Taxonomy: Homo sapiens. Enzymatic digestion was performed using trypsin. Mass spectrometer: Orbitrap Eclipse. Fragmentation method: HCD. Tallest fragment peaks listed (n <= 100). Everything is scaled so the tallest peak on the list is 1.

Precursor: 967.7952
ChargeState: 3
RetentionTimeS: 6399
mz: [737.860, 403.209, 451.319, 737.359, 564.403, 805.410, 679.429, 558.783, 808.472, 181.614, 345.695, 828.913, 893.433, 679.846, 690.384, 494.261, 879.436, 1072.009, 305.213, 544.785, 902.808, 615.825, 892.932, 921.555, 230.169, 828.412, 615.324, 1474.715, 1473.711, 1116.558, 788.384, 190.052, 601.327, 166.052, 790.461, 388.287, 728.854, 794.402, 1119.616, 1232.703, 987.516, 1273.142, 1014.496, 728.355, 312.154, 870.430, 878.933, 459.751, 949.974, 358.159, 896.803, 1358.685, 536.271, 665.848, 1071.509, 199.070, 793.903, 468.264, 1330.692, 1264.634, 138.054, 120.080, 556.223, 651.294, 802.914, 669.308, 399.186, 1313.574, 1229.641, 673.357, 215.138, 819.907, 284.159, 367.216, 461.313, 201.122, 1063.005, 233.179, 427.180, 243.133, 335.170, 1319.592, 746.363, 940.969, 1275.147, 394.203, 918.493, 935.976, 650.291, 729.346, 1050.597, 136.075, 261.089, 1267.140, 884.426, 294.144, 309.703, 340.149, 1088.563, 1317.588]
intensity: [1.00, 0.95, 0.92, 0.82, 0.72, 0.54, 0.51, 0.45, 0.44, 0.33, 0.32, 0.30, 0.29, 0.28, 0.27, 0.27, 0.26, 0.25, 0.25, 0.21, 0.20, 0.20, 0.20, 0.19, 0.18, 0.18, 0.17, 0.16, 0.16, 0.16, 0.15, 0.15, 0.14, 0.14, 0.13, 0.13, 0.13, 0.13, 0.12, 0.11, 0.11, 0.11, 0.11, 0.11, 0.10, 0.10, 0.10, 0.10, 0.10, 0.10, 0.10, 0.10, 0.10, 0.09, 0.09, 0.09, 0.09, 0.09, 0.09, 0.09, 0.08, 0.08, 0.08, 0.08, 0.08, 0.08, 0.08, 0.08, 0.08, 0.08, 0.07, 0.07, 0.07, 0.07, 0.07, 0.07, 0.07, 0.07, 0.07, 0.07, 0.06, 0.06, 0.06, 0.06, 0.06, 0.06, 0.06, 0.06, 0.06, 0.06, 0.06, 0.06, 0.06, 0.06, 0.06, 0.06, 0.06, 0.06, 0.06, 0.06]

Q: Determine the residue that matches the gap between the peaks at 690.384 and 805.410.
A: Peak-to-peak difference 115.026; matches aspartate (D), residue mass 115.027.

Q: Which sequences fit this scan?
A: [+304.2071]-RNDDIS[+79.9663]ELEDLS[+79.9663]ELEDLK[+304.2071] - very strong

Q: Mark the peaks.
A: 215.138 int EL-28, 243.133 int EL, 305.213 tag ion, 340.149 int LED-18, 345.695 b3^2+, 358.159 int LED, 394.203 b4-18^2+, 403.209 b4^2+, 451.319 y1, 459.751 b5^2+, 461.313 b1, 494.261 b6-98^2+, 558.783 b7-98^2+, 564.403 y2, 615.324 b8-98^2+, 615.825 b8-98^2+ isotope, 665.848 y8^2+, 673.357 b3-17, 679.429 y3, 679.846 b9-98^2+, 690.384 b3, 737.359 b10-98^2+, 737.860 b10-98^2+ isotope, 788.384 b4-17, 790.461 y4-18, 793.903 b11-98^2+, 794.402 b11-98^2+ isotope, 805.410 b4, 808.472 y4, 918.493 b5, 921.555 y5, 987.516 b6-98, 1050.597 y6, 1116.558 b7-98, 1119.616 y7-98, 1229.641 b8-98, 1232.703 y8-98, 1358.685 b9-98, 1473.711 b10-98, 1474.715 b10-98 isotope

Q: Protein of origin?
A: SWI/SNF-related matrix-associated actin-dependent regulator of chromatin subfamily A containing DEAD/H box 1 (SMARCAD1, Q9H4L7), residues 141 to 158.

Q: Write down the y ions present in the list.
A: y1, y2, y3, y4, y5, y6 and y8.

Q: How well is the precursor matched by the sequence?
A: The calculated m/z equals 967.7936; accordingly, the error equals +1.6 ppm.